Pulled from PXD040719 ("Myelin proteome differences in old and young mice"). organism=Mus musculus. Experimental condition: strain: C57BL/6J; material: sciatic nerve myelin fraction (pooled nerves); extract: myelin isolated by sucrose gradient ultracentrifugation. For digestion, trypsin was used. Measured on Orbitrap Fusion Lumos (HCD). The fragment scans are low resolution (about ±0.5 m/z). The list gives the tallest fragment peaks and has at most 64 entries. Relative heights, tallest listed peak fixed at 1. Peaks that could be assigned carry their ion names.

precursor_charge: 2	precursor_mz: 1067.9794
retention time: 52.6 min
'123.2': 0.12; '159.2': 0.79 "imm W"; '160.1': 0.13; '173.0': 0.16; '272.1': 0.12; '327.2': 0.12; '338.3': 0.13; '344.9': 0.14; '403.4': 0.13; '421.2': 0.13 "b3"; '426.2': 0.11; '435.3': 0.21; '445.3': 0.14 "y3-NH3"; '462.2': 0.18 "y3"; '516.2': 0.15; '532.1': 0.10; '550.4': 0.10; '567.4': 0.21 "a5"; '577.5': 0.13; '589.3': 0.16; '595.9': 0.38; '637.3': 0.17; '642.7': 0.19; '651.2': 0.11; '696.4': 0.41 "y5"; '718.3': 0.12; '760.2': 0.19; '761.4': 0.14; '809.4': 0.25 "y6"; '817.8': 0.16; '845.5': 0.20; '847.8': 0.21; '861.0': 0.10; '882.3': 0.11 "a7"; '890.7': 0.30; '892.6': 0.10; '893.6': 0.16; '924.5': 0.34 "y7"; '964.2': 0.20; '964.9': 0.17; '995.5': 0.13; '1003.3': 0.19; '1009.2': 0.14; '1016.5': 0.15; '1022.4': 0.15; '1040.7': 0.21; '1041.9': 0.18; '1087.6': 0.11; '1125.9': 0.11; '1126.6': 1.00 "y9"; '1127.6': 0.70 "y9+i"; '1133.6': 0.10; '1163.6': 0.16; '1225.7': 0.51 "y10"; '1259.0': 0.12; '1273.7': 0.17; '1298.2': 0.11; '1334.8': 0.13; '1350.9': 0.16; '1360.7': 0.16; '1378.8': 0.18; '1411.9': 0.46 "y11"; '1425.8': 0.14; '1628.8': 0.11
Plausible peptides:
#1 SFWSSEWVSDDISFTWR [0.99]
Formula: C100H131N23O30
Error: +0.5 ppm
Matched intensity: 40%
Protein match: Myelin protein P0 (Mpz, P27573)
Taxon: Mus musculus
Precursor neutral mass: 2133.944 Da
Order taken from the database: S1-W3, S4-E6, S9-D10, S13-F14, T15-R17